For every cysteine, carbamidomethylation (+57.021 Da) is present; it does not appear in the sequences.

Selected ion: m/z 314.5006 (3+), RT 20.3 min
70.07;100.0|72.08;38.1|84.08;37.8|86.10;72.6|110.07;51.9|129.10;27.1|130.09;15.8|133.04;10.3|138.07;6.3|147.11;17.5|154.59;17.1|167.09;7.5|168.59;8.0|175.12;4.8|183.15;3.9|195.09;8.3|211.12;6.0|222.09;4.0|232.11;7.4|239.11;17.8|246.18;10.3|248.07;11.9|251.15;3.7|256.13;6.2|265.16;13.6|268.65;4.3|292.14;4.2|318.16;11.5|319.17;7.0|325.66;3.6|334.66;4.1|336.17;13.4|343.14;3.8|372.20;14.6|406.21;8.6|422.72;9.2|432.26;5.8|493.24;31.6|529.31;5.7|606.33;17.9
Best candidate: PTHLSCVK
Estimated confidence: 0.99
Modifications: only the fixed ones
Precursor mass error: -0.1 ppm
From protein: Microtubule-associated protein 2 (Map2, P20357)
Precursor neutral mass: 940.480 Da
Peak assignments:
ion	m/z
y(1)	147.11
y(2)	246.18
y(3)	406.21
y(4)	493.24
y(5)	606.33
y(6)^2	372.20
y(7)^2	422.72
b(3)	336.17
b(3)^2	168.59
b(5)^2	268.65
y(1)-H2O	129.10
y(1)-NH3	130.09
b(3)-H2O	318.16
internal TH-CO	211.12
internal TH	239.11
internal SC	248.07
internal HL	251.15
imm. P	70.07
imm. V	72.08
imm. K-NH3	84.08
imm. L/I	86.10
imm. H	110.07
imm. C(cam)	133.04

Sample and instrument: Sample organism: Mus musculus. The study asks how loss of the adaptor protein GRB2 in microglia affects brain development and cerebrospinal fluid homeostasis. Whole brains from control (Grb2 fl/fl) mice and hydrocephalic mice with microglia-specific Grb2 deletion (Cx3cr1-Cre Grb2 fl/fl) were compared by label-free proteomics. The digestion used trypsin. Acquired on Q Exactive Plus with HCD.